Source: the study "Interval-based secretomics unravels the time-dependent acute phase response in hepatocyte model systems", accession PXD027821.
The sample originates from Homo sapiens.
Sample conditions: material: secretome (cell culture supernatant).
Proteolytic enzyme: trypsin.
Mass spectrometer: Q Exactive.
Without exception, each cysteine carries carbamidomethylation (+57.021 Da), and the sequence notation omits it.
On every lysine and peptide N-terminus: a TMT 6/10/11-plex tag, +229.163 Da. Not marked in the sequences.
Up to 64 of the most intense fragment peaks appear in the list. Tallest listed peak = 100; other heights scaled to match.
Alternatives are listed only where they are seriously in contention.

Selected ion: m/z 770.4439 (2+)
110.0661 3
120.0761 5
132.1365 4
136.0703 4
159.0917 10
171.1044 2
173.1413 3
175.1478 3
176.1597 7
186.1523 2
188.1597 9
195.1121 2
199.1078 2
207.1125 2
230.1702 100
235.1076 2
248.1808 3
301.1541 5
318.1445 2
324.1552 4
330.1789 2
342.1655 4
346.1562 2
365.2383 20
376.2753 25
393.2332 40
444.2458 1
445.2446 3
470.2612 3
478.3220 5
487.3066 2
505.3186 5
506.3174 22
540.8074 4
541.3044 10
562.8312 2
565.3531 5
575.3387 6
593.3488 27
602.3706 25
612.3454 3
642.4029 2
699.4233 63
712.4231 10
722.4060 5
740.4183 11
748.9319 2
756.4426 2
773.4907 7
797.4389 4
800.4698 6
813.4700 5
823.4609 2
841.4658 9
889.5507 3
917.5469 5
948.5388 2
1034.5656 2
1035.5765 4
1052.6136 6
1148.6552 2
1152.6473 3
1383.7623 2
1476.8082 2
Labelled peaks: y1 +K (376.28); y2 +E (505.32); y3 +P (602.37); y4 +P (699.42); y5 +T (800.47); y7 +SF (1034.57); b1 +Y (393.23); b2 +L (506.32); b3 +S (593.35); b4 +F (740.42); b5 +T (841.47); b7 +PP (1035.58); y2-H2O (487.31); b3-H2O (575.34); b4-H2O (722.41); b5-H2O (823.46); a1 (365.24); a2 (478.32); a3 (565.35); a4 (712.42); a5 (813.47); internal-PP (195.11); internal-TP (199.11); internal-SF-CO (207.11); internal-SF (235.11); internal-PPE (324.16); whole tag (230.17)
Putative peptide: YLSFTPPEK
Posterior probability: 99%
Modified residues: only the fixed ones | Chemical formula: C68[13C]8H116N12[15N]2O19 | Explained intensity: 75% | Bonds covered: 8 of 8 | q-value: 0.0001 | Protein match: Serine/threonine-protein kinase PAK 2 (PAK2, Q13177) | Protein's organism: Homo sapiens